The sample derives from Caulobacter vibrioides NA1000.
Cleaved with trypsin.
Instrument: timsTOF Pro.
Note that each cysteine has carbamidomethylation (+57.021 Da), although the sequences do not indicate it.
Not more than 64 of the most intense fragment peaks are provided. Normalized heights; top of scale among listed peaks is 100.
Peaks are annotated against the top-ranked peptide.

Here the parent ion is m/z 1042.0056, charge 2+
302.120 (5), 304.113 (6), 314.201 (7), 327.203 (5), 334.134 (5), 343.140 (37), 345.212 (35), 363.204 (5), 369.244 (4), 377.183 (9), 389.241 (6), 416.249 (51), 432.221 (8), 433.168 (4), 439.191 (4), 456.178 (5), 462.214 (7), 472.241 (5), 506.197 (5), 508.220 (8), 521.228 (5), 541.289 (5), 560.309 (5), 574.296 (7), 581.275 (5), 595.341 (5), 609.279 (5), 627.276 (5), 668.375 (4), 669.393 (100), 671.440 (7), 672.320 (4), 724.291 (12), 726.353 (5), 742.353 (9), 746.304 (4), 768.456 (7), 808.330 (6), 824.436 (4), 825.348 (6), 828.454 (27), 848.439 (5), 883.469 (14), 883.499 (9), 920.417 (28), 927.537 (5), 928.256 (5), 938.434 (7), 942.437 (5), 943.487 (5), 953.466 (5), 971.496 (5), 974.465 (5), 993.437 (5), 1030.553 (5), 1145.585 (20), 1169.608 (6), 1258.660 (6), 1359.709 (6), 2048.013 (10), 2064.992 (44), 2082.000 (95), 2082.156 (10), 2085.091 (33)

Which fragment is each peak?
345.212  y3
416.249  y4
669.393  y7
768.456  y8
883.499  y9
1030.553  y10
1145.585  y11
1258.660  y12
1359.709  y13
377.183  b4
508.220  b5
609.279  b6
724.291  b7
825.348  b8
938.434  b9
327.203  y3-H2O
920.417  b9-H2O
581.275  a6

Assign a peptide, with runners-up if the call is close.
AAFSMTDTIDFDVPGVAPTK - high, 99%

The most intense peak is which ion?
The ion at m/z 669.393 is y7, corresponding to the last 7 residues (PGVAPTK), charge 1+.